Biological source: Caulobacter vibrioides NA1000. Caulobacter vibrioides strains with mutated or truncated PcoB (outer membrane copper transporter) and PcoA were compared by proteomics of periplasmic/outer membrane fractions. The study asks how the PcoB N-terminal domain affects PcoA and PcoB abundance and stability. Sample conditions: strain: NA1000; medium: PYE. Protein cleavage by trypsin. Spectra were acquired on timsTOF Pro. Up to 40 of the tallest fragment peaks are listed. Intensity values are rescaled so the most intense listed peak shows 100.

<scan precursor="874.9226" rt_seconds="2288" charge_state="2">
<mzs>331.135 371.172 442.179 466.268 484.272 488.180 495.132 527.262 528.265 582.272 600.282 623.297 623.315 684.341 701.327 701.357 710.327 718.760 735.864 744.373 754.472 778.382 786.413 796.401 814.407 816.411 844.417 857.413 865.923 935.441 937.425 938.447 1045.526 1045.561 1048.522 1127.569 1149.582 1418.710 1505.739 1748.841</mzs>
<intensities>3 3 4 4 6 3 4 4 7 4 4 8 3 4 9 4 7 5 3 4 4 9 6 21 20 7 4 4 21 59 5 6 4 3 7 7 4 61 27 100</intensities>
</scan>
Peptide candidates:
1) GWSPATTLPQSPGYMR - 90%
Modified residues: none; Calculated mass: 1747.8352 Da; Precursor error: -2.6 ppm; Explained intensity: 79%; Backbone bonds with an ion: 7 of 15; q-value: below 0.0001; Organism: Caulobacter vibrioides; Measured neutral mass: 1747.831 Da; Residues the ladder does not order: G1-W2, P4-T6, P9-Q10, P12-R16
Annotated peaks: 331.135 (b3); 371.172 (int(WSP)); 582.272 (b6-H2O); 600.282 (b6); 623.297 (y5); 701.327 (b7); 701.357 (y13-NH3^2); 710.327 (y6); 744.373 (y14-H2O^2); 786.413 (a8); 796.401 (b8-H2O); 814.407 (b8); 865.923 (precursor-H2O^2); 935.441 (y8); 1048.522 (y9); 1149.582 (y10); 1418.710 (y13); 1505.739 (y14); 1748.841 (precursor)